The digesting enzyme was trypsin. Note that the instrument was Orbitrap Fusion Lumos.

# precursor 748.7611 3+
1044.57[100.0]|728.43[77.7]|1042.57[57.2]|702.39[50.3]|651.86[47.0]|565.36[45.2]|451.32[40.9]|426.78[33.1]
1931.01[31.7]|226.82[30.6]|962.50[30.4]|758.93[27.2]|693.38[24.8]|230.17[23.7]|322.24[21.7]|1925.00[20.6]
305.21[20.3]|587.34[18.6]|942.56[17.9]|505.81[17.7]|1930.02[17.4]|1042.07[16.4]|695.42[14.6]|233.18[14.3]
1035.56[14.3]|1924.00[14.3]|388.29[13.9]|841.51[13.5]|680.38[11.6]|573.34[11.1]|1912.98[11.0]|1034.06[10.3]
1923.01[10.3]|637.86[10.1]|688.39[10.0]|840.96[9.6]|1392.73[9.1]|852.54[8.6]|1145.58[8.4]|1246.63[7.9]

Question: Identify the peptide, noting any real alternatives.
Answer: (tmtpro)-K(tmtpro)DGTYETIYNK(tmtpro)
ID confidence: very high
Not ruled out: none close

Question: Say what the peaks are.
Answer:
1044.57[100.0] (none)|728.43[77.7] (y3)|1042.57[57.2] (none)|702.39[50.3] (b7(2+))|651.86[47.0] (b6(2+))|565.36[45.2] (y2)|451.32[40.9] (y1)|426.78[33.1] (b2(2+))
1931.01[31.7] (none)|226.82[30.6] (none)|962.50[30.4] (none)|758.93[27.2] (b8(2+))|693.38[24.8] (b7-H2O(2+))|230.17[23.7] (none)|322.24[21.7] (none)|1925.00[20.6] (none)
305.21[20.3] (whole tag)|587.34[18.6] (b5(2+))|942.56[17.9] (y5)|505.81[17.7] (b4(2+))|1930.02[17.4] (none)|1042.07[16.4] (none)|695.42[14.6] (none)|233.18[14.3] (none)
1035.56[14.3] (none)|1924.00[14.3] (none)|388.29[13.9] (none)|841.51[13.5] (y4)|680.38[11.6] (none)|573.34[11.1] (none)|1912.98[11.0] (none)|1034.06[10.3] (none)
1923.01[10.3] (none)|637.86[10.1] (none)|688.39[10.0] (none)|840.96[9.6] (none)|1392.73[9.1] (y9)|852.54[8.6] (b2)|1145.58[8.4] (none)|1246.63[7.9] (none)

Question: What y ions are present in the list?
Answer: y1, y2, y3, y4, y5 and y9.

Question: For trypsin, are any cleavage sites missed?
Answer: Cleavage was missed after K1, for a total of 1.